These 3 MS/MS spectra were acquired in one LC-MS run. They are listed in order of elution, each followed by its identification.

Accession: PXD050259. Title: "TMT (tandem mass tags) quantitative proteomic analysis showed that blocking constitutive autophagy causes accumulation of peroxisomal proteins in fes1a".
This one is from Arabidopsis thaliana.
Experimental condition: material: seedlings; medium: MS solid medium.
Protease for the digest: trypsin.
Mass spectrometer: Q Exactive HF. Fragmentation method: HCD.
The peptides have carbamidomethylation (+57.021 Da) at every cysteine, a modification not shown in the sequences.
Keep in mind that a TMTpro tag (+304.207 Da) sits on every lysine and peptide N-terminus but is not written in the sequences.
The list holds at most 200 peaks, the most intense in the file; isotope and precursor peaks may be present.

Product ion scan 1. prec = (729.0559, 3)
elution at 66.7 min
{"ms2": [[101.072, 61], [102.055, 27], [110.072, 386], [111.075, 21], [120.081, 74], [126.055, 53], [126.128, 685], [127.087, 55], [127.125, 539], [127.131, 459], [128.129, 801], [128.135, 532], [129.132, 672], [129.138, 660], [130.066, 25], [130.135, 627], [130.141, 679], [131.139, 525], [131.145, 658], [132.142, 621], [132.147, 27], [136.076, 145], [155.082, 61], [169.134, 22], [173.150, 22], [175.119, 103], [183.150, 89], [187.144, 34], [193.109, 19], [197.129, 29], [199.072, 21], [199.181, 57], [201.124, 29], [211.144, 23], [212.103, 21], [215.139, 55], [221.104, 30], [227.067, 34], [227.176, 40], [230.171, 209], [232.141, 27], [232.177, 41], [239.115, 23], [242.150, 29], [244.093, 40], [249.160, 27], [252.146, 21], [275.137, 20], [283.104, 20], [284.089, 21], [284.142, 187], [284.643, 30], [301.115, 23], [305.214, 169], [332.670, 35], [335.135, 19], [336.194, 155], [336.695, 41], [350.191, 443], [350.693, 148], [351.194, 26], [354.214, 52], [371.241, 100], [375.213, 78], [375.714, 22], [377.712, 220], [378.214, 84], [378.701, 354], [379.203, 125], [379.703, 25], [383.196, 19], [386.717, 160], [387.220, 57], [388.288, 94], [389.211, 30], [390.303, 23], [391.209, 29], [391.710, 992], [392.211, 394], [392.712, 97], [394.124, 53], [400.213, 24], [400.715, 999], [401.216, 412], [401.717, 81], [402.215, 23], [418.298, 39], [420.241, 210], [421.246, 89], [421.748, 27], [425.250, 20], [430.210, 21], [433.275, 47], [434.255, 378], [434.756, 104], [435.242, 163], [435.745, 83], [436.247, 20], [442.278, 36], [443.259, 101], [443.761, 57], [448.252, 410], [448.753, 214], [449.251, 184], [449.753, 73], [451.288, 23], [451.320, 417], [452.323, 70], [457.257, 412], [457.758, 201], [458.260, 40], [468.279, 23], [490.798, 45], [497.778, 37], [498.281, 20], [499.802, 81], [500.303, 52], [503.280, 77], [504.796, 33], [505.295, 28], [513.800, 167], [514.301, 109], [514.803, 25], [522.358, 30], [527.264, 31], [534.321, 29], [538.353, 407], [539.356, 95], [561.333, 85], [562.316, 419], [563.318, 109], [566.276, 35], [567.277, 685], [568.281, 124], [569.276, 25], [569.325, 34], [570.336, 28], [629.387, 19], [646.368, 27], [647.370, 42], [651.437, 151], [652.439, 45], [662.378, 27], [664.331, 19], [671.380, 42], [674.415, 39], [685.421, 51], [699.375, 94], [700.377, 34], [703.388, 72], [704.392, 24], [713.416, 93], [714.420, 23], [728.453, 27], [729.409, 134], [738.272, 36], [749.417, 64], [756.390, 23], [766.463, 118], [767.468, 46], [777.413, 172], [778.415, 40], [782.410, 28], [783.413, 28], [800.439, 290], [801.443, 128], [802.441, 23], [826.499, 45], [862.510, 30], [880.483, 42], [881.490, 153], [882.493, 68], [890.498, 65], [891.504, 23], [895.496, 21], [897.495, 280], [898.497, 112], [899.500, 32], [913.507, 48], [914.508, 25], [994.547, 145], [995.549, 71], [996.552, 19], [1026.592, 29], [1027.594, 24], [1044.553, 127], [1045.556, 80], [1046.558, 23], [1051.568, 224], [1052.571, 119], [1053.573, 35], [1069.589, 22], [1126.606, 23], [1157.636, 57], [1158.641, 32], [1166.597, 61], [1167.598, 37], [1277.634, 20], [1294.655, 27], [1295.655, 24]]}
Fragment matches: 128.129 [reporter], 126.128 [reporter], 567.277 [b_2], 130.141 [reporter], 129.132 [reporter], 129.138 [reporter], 131.145 [reporter], 130.135 [reporter], 132.142 [reporter], 127.125 [reporter], 128.135 [reporter], 131.139 [reporter], 127.131 [reporter], 800.439 [y_8], 897.495 [y_9], 1051.568 [y_11], 420.241 [b_1], 777.413 [b_4], 305.214 [tag ion], 994.547 [y_10], 801.443 [y_8 M+1], 568.281 [b_2 M+1], 1052.571 [y_11 M+1], 898.497 [y_9 M+1], 175.119 [y_1], 371.241 [y_3], 713.416 [b_4-CH4SO], 421.246 [b_1 M+1], 503.280 [b_2-CH4SO], 120.081 [Imm-F], 703.388 [y_7], 995.549 [y_10 M+1], 890.498 [b_5], 749.417 [a_4], 101.072 [Imm-Q], 1166.597 [y_12], 354.214 [y_3-NH3], 826.499 [b_5-CH4SO], 647.370 [y_6 M+1], 778.415 [b_4 M+1], 497.778 [y_10 2+], 1167.598 [y_12 M+1], 442.278 [y_4], 1053.573 [y_11 M+2], 899.500 [y_9 M+2], 527.264 [PPGGFA internal], 646.368 [y_6], 132.147 [reporter], 1294.655 [y_13], 704.392 [y_7 M+1], 1295.655 [y_13 M+1], 891.504 [b_5 M+1], 802.441 [y_8 M+2], 1126.606 [b_8-CH4SO], 301.115 [QDG internal], 714.420 [b_4-CH4SO M+1], 1069.589 [b_7-CH4SO], 212.103 [PGG internal], 430.210 [PGGFA internal], 1277.634 [y_13-NH3], 425.250 [y_4-NH3], 498.281 [y_10 2+ M+1], 664.331 [b_3], 996.552 [y_10 M+2]
Proposed peptide: DM[Oxidation]PLLQDGPPPGGFAPVR at M+1 0.99
Mods: oxidation on M2
Chemical formula: C92[13C]7H155N23[15N]2O28S

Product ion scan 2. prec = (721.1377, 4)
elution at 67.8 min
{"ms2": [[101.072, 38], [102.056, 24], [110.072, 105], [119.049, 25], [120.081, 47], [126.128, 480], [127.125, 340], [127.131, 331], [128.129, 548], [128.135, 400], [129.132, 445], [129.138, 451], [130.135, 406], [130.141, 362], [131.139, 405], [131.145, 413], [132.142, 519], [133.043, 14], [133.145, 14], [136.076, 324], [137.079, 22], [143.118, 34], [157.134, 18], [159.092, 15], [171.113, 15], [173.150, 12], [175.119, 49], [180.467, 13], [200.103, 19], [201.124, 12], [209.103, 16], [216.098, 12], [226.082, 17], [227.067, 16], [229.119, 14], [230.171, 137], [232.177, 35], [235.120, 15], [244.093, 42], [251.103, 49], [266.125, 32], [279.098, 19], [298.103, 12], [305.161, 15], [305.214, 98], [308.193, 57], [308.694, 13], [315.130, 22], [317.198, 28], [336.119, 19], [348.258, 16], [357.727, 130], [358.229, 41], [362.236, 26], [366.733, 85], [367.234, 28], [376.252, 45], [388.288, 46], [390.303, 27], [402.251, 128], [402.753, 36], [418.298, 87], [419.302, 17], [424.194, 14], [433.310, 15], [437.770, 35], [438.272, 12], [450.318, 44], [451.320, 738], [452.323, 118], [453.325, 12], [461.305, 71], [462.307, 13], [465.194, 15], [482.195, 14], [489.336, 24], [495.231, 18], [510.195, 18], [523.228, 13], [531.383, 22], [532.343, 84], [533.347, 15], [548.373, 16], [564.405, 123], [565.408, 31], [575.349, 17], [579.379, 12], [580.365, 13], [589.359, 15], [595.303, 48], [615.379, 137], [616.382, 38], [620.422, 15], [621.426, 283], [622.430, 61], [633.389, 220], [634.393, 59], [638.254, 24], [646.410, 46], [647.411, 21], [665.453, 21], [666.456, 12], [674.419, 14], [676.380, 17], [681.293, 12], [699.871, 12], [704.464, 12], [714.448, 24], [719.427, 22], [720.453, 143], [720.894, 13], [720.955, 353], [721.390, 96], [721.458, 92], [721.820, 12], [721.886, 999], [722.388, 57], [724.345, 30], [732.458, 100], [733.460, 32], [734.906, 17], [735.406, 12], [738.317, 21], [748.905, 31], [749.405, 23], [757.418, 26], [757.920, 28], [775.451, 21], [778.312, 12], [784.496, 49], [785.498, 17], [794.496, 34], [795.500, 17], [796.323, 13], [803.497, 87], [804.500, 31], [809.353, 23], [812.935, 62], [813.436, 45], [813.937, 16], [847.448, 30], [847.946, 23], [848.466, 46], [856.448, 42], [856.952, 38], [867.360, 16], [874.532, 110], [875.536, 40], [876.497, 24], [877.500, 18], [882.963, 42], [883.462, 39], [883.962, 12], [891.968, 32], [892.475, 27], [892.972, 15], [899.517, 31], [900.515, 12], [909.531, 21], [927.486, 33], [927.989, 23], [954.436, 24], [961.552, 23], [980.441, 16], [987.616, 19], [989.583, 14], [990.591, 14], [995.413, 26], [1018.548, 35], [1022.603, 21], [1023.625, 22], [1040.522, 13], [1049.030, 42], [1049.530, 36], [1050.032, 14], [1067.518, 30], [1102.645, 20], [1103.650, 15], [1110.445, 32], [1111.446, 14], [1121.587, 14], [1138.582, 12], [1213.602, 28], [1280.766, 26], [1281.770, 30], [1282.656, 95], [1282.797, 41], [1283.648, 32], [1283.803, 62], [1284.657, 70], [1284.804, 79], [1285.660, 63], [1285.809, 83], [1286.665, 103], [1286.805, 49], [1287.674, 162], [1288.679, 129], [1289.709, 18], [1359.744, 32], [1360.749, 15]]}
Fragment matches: 451.320 [y_1], 128.129 [reporter], 132.142 [reporter], 126.128 [reporter], 129.138 [reporter], 129.132 [reporter], 131.145 [reporter], 130.135 [reporter], 131.139 [reporter], 128.135 [reporter], 130.141 [reporter], 127.125 [reporter], 127.131 [reporter], 136.076 [Imm-Y], 621.426 [y_3], 633.389 [b_4], 615.379 [b_4-H2O], 564.405 [y_2], 452.323 [y_1 M+1], 874.532 [b_7], 110.072 [Imm-H], 732.458 [b_5], 305.214 [tag ion], 803.497 [b_6], 532.343 [b_3], 461.305 [b_2], 812.935 [b_14 2+], 622.430 [y_3 M+1], 634.393 [b_4 M+1], 784.496 [y_4], 251.103 [DY-CO internal], 813.436 [b_14 2+ M+1], 882.963 [b_16-H2O 2+], 856.448 [b_15 2+], 1049.030 [b_19 2+], 244.093 [QD internal], 875.536 [b_7 M+1], 883.462 [b_16-H2O 2+ M+1], 856.952 [b_15 2+ M+1], 616.382 [b_4-H2O M+1], 101.072 [Imm-Q], 1049.530 [b_19 2+ M+1], 143.118 [VA-CO internal], 927.486 [b_17 2+], 266.125 [HQ internal], 891.968 [b_16 2+], 1359.744 [b_12], 733.460 [b_5 M+1], 804.500 [b_6 M+1], 748.905 [b_13 2+], 899.517 [y_5], 565.408 [y_2 M+1], 847.448 [b_15-H2O 2+], 892.475 [b_16 2+ M+1], 362.236 [b_1], 714.448 [b_5-H2O], 847.946 [b_15-H2O 2+ M+1], 927.989 [b_17 2+ M+1], 749.405 [b_13 2+ M+1], 137.079 [Imm-Y M+1], 315.130 [AQD internal], 1102.645 [b_9], 987.616 [b_8], 200.103 [AQ internal], 279.098 [DY internal], 336.119 [DYG internal], 785.498 [y_4 M+1], 209.103 [AH internal], 813.937 [b_14 2+ M+2], 1360.749 [b_12 M+1], 533.347 [b_3 M+1], 1103.650 [b_9 M+1], 892.972 [b_16 2+ M+2], 433.310 [a_2], 171.113 [VA internal], 229.119 [ID internal], 1050.032 [b_19 2+ M+2], 133.145 [reporter], 424.194 [AHQS internal], 462.307 [b_2 M+1], 720.894 [p 4+], 1040.522 [b_19-NH3 2+], 704.464 [a_5], 453.325 [y_1 M+2], 201.124 [TV internal], 216.098 [QS internal], 900.515 [y_5 M+1], 883.962 [b_16-H2O 2+ M+2]
Proposed peptide: GVATVAAIDADAHQSAAQDYGIK at M+1 0.95
Mods: only the fixed ones
Chemical formula: C113[13C]14H204N30[15N]4O41
Species: Arabidopsis thaliana

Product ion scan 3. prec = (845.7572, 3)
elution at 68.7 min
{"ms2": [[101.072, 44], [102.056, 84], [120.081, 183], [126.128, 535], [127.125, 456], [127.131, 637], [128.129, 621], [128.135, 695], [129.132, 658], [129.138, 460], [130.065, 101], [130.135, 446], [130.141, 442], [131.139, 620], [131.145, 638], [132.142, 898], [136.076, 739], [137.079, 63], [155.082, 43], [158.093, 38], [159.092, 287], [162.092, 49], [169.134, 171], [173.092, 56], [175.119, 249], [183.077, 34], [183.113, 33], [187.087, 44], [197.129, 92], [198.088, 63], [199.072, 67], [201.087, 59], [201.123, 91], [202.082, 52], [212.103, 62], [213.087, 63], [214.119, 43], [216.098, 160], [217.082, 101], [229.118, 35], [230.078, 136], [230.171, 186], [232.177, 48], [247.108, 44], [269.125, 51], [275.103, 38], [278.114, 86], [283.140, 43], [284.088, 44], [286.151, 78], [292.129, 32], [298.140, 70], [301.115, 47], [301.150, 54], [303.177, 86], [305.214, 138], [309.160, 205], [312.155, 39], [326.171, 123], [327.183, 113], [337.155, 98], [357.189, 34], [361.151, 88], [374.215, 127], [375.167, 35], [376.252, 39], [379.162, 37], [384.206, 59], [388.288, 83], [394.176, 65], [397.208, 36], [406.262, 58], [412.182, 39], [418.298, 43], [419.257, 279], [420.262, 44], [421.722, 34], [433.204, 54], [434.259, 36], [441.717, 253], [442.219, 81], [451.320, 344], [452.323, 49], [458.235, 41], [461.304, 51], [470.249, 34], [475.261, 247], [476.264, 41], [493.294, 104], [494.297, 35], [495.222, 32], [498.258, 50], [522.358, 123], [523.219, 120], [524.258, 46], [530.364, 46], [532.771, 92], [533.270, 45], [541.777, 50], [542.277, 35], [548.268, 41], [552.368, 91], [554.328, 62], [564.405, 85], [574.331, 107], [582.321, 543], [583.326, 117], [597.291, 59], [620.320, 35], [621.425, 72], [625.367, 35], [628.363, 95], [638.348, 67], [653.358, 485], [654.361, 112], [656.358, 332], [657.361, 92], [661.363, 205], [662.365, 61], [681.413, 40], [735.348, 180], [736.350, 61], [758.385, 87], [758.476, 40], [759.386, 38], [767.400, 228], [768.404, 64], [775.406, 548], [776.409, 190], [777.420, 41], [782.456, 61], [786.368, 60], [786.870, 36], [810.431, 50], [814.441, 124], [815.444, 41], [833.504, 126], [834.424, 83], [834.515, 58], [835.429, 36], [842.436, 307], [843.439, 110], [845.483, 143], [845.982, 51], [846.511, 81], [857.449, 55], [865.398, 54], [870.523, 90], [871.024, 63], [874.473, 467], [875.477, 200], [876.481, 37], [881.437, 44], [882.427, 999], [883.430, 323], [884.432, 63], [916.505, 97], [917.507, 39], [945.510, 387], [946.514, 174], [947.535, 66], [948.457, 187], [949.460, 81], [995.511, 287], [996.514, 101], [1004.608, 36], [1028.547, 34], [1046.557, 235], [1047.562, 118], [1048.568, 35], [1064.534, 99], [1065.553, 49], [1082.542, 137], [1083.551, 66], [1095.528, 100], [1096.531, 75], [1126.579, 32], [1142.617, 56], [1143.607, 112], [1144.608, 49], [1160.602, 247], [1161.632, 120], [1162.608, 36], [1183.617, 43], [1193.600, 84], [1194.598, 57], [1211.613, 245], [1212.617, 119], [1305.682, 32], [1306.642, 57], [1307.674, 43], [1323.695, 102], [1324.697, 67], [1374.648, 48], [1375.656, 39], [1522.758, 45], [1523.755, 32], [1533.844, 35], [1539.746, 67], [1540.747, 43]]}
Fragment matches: 882.427 [b_5], 132.142 [reporter], 136.076 [Imm-Y], 128.135 [reporter], 129.132 [reporter], 131.145 [reporter], 127.131 [reporter], 128.129 [reporter], 131.139 [reporter], 775.406 [y_7], 582.321 [b_2], 126.128 [reporter], 653.358 [b_3], 874.473 [y_8], 129.138 [reporter], 127.125 [reporter], 130.135 [reporter], 130.141 [reporter], 945.510 [y_9], 883.430 [b_5 M+1], 995.511 [b_6], 419.257 [b_1], 175.119 [y_1], 1160.602 [y_11], 475.261 [y_4], 1046.557 [y_10], 767.400 [b_4], 661.363 [y_6], 875.477 [y_8 M+1], 776.409 [y_7 M+1], 946.514 [y_9 M+1], 216.098 [NT internal], 305.214 [tag ion], 1082.542 [b_7], 230.078 [ND internal], 374.215 [y_3], 1047.562 [y_10 M+1], 583.326 [b_2 M+1], 654.361 [b_3 M+1], 574.331 [y_5], 996.514 [b_6 M+1], 217.082 [SE internal], 1064.534 [b_7-H2O], 201.123 [LS internal], 361.151 [YNT-H2O internal], 758.385 [y_7-NH3], 303.177 [y_2], 278.114 [YN internal], 102.056 [Imm-E], 286.151 [y_2-NH3], 1539.746 [y_14], 199.072 [SE-H2O internal], 1083.551 [b_7 M+1], 768.404 [b_4 M+1], 137.079 [Imm-Y M+1], 884.432 [b_5 M+2], 198.088 [NT-H2O internal], 554.328 [a_2], 662.365 [y_6 M+1], 1306.642 [y_12-NH3], 173.092 [TA internal], 857.449 [y_8-NH3], 865.398 [b_5-NH3], 301.150 [VNS internal], 202.082 [NS internal], 1374.648 [b_9], 301.115 [AND internal], 101.072 [Imm-Q], 420.262 [b_1 M+1], 1540.747 [y_14 M+1], 214.119 [VN internal], 283.140 [VNS-H2O internal], 155.082 [TA-H2O internal], 476.264 [y_4 M+1], 458.235 [y_4-NH3], 1375.656 [b_9 M+1], 158.093 [y_1-NH3], 759.386 [y_7-NH3 M+1], 379.162 [YNT internal], 876.481 [y_8 M+2], 625.367 [a_3], 229.118 [DL internal], 1048.568 [y_10 M+2], 357.189 [y_3-NH3], 1028.547 [y_10-H2O], 183.113 [LS-H2O internal]
Proposed peptide: NYANDLSEYNTAVNSVTAQR at M+1 0.99
Mods: only the fixed ones
Chemical formula: C101[13C]7H169N29[15N]2O39